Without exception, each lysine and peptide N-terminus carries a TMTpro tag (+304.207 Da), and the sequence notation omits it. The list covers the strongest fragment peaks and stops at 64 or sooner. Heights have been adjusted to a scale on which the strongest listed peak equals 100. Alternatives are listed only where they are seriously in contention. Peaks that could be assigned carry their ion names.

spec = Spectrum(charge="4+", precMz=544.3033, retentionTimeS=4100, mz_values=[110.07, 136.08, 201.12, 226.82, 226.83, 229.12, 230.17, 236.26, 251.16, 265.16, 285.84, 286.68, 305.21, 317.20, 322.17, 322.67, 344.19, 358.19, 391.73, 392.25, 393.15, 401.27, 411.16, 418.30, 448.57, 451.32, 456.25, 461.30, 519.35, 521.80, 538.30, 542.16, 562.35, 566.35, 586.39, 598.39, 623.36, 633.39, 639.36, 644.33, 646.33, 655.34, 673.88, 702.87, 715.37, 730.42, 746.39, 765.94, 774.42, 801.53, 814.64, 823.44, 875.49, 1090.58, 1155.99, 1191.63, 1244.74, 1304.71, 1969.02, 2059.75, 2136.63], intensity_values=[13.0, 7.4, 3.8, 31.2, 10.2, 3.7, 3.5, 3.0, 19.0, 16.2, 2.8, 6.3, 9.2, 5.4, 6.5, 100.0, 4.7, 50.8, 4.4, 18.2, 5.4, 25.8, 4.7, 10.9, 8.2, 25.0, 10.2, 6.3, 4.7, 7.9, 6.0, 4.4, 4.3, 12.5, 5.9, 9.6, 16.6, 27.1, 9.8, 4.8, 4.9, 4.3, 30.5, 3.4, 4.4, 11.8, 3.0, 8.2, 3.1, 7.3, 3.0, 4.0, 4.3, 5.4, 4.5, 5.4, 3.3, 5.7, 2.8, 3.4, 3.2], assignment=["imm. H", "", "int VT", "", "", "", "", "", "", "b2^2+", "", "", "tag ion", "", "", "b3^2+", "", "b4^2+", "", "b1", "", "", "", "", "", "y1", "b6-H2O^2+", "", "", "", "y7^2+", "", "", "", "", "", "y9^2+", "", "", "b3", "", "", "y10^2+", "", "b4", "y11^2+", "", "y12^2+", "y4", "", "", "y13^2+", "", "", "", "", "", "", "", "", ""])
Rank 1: SHDALTAVTSLSVDK + a sodium ion in place of a proton (+21.982 Da) (site open)
Confidence: fairly high, 90%
Neutral mass: 2173.184 Da

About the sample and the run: Peptides were produced with trypsin as the protease. Instrument of acquisition: Orbitrap Fusion Lumos.